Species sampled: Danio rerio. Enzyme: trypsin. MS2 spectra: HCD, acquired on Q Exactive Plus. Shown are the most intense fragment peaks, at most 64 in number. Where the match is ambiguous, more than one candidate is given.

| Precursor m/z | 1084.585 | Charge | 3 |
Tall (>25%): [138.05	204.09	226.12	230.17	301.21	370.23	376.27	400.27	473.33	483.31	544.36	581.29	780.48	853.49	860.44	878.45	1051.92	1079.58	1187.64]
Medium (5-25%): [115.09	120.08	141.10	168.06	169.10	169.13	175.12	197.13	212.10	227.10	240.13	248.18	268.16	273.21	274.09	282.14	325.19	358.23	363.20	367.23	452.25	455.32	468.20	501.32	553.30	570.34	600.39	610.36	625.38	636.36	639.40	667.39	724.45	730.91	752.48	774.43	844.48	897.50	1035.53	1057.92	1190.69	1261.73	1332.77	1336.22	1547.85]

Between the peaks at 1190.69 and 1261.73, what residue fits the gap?
Subtraction gives 71.04, which matches the residue mass of alanine (A) (71.04).

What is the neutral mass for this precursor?
3250.733 Da. Working: subtract the proton mass 1.00728 from the m/z, then multiply by 3.

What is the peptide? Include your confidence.
(+229.16)-AS(+79.97)IPSLPPSVAEFVSGAAAEC(+57.02)K(+229.16)PAK(+229.16), probability 95%

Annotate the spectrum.
483.31: b3-H3PO4, 1051.92: precursor-H3PO4+++, 230.17: intact tag, 1187.64: y19++, 370.23: b2-H3PO4, 860.44: b6-H2O, 376.27: y1, 544.36: y3, 878.45: b6, 581.29: b3, 301.21: b1, 780.48: b6-H3PO4, 1336.22: y22++, 120.08: immonium F, 468.20: b2, 1547.85: y11, 455.32: int(K(+229.16)P), 169.10: int(PA), 897.50: y13++, 1261.73: y7, 1332.77: y8, 774.43: y11++, 553.30: a3, 667.39: b5-H3PO4, 452.25: int(PPSVA), 730.91: y10++, 1190.69: y6, 141.10: int(PA-CO), 282.14: int(PPS), 273.21: a1

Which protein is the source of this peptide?
phosphoenolpyruvate carboxykinase (GTP) (pck2, Q6P3H6), residues 26 to 50.

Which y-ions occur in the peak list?
y1, y3, y6, y7, y8, y10, y11, y13, y19 and y22.